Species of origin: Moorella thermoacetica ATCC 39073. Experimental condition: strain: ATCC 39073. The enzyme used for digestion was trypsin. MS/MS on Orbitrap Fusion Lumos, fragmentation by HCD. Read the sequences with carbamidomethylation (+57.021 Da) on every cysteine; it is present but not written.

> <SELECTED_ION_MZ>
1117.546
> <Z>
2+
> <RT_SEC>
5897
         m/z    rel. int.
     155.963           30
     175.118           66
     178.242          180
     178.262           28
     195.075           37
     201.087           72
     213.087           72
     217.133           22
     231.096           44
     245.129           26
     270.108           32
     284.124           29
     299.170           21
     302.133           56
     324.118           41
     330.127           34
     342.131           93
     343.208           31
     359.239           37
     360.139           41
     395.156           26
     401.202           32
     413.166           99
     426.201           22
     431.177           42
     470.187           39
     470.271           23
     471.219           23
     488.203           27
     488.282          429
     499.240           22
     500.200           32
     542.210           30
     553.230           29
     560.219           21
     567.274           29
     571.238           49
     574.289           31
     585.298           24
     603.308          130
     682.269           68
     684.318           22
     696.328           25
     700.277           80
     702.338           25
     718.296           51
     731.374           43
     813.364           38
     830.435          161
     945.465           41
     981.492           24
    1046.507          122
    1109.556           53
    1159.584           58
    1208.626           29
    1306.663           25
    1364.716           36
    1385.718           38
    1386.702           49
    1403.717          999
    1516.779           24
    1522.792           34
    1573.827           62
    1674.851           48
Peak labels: 175.12: y1, 359.24: y3, 488.28: y4, 603.31: y5, 731.37: y6, 830.44: y7, 945.47: y8, 1046.51: y9, 1159.58: y10, 1306.66: y11, 1403.72: y12, 1516.78: y13, 1573.83: y14, 1674.85: y15, 231.10: b2, 360.14: b3, 431.18: b4, 560.22: b5, 718.30: b7, 470.27: y4-H2O, 585.30: y5-H2O, 1385.72: y12-H2O, 1386.70: y12-NH3, 213.09: b2-H2O, 342.13: b3-H2O, 413.17: b4-H2O, 542.21: b5-H2O, 700.28: b7-H2O, 813.36: b8-H2O, 201.09: internal EA, 217.13: internal PF-CO, 245.13: internal PF, 284.12: internal TEA-H2O, 302.13: internal TEA, 330.13: internal EAE, 401.20: internal ETGI, 574.29: internal PFITD
Assignment: ETEAETGIPFITDVQDELAR (near certain, 99%)
Modified residues: none
Chemical formula: C96H152N24O37
Explained intensity: 76%
Bonds covered: 17 of 19
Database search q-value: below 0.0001
Neutral mass: 2233.077 Da
Residues the ladder does not order: E1-T2, L18-A19